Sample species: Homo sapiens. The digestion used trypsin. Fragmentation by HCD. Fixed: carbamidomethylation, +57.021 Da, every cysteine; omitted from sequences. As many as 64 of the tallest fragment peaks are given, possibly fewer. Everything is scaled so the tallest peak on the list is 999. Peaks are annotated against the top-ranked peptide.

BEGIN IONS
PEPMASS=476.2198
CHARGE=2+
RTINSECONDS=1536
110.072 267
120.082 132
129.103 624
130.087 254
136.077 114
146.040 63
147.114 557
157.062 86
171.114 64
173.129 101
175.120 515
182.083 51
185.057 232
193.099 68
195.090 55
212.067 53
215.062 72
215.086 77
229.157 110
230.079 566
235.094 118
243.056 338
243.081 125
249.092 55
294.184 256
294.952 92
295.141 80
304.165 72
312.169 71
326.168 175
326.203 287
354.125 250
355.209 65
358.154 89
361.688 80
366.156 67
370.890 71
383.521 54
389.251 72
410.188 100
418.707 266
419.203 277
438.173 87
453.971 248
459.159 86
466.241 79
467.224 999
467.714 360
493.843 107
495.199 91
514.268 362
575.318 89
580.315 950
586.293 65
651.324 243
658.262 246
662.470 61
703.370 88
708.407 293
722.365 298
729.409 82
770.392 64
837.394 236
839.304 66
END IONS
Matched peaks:
| m/z | ion |
|---|---|
| 147.11 | y1 |
| 294.18 | y2 |
| 514.27 | y4 |
| 651.32 | y5 |
| 326.17 | y5++ |
| 722.37 | y6 |
| 361.69 | y6++ |
| 837.39 | y7 |
| 419.20 | y7++ |
| 230.08 | b2 |
| 438.17 | b4 |
| 495.20 | b5 |
| 658.26 | b6 |
| 129.10 | y1-H2O |
| 130.09 | y1-NH3 |
| 212.07 | b2-H2O |
| 467.22 | prec-H2O++ |
| 467.71 | prec-NH3++ |
| 195.09 | internal-HG |
| 358.15 | internal-HGY |
| 110.07 | immonium H |
| 120.08 | immonium F |
| 136.08 | immonium Y |
Likeliest peptide: NN[+0.9840]AHGYFK (confidence 0.75) / N[+0.9840]NAHGYFK (confidence 0.15)
The fragments leave the site open.
Protein match: Protein kinase C-binding protein NELL2 (NELL2, Q99435)
Position in protein: 195-202
Measured neutral mass: 950.425 Da